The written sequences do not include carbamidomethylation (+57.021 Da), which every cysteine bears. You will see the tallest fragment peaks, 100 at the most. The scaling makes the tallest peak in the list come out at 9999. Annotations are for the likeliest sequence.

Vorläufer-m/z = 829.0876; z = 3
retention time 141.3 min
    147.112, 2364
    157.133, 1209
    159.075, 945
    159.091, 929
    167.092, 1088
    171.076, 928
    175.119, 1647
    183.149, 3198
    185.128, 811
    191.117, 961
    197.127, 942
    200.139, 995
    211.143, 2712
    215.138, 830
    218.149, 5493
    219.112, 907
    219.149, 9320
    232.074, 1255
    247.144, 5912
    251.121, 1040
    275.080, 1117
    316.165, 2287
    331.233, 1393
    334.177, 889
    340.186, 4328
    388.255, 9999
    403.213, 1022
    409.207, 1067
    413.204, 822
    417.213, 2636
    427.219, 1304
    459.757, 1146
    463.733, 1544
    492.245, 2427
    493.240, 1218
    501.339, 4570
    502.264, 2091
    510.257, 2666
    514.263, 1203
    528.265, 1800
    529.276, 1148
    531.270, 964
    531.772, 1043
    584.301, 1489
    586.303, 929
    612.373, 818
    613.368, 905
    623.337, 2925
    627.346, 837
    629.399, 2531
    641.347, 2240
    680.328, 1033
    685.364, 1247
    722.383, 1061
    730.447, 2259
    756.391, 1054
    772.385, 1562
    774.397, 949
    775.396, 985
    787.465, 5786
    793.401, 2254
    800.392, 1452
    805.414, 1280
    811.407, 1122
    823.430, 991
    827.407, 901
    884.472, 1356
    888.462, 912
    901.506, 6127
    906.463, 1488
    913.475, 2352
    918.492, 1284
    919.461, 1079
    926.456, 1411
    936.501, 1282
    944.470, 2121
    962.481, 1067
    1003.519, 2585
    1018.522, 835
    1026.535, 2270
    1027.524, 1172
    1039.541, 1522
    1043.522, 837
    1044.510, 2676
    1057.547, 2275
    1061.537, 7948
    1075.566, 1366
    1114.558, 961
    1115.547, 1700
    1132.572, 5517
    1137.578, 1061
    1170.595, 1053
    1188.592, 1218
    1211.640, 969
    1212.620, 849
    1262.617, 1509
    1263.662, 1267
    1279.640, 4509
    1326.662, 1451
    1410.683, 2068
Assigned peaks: 147.112 is y1 +K | 218.149 is y2 +A | 331.233 is y3 +L | 388.255 is y4 +G | 501.339 is y5 +I | 629.399 is y6 +Q | 730.447 is y7 +T | 787.465 is y8 +G | 901.506 is y9 +N | 1061.537 is y10 +C | 531.270 is y10++ | 1132.572 is y11 +A | 1279.640 is y12 +F | 1410.683 is y13 +M | 247.144 is b2 +VF | 334.177 is b3 +S | 774.397 is b7 | 962.481 is b9 +ST | 1075.566 is b10 +L | 200.139 is y2-H2O | 612.373 is y6-NH3 | 884.472 is y9-NH3 | 1043.522 is y10-H2O | 1044.510 is y10-NH3 | 1114.558 is y11-H2O | 1115.547 is y11-NH3 | 1262.617 is y12-NH3 | 316.165 is b3-H2O | 417.213 is b4-H2O | 514.263 is b5-H2O | 627.346 is b6-H2O | 756.391 is b7-H2O | 944.470 is b9-H2O | 1057.547 is b10-H2O | 1188.592 is b11-H2O | 219.149 is a2 | 157.133 is internal LA-CO | 159.075 is internal GT | 183.149 is internal PI-CO | 185.128 is internal LA | 191.117 is internal FA-CO | 197.127 is internal TL-H2O | 211.143 is internal PI | 215.138 is internal TL | 219.112 is internal FA | 232.074 is internal AC | 275.080 is internal CN | 340.186 is internal PIE | 427.219 is internal PIES | 528.265 is internal PIEST | 641.347 is internal PIESTL | 531.772 is y10++ isotope
Rank 1: VFSTPIESTLMFACNGTQIGLAK (prob. 0.99)
Chemical formula: C110H177N27O34S2
Calculated monoisotopic mass: 2484.2393 Da
Explained intensity: 67%
Measured neutral mass: 2484.241 Da
Order not fixed by the main ion series: V1-F2, T4-E7, S8-T9

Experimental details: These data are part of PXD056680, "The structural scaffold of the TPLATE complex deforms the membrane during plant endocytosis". Source species: Arabidopsis thaliana. Enzyme: trypsin.